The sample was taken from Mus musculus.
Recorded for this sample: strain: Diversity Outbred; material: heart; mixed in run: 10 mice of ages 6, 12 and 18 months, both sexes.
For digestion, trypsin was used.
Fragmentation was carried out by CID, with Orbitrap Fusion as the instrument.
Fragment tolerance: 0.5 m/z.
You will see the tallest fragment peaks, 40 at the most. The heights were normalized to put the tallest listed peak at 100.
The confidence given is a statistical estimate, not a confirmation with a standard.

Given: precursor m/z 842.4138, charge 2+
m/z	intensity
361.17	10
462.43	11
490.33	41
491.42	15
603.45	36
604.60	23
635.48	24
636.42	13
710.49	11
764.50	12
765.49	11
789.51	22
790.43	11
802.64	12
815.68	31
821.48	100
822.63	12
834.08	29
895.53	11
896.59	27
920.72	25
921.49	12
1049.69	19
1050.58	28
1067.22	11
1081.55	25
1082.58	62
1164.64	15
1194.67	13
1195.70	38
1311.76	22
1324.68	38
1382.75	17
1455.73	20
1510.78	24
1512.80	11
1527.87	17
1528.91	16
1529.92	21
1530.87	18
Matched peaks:
635.48,y5
764.50,y6 +E
895.53,y7 +M
1081.55,y8 +W
1194.67,y9 +I
361.17,b1 +(tmt)-M
490.33,b2 +E
603.45,b3 +I
789.51,b4 +W
1049.69,b6 +ME
462.43,a2
491.42,b2 M+1
636.42,y5 M+1
790.43,b4 M+1
Potential peptides:
* (tmt)-MEIWMENFAQR (high)
Monoisotopic mass: 1682.8112 Da
Intensity explained: 29%
Protein's organism: Mus musculus
Observed mass: 1682.813 Da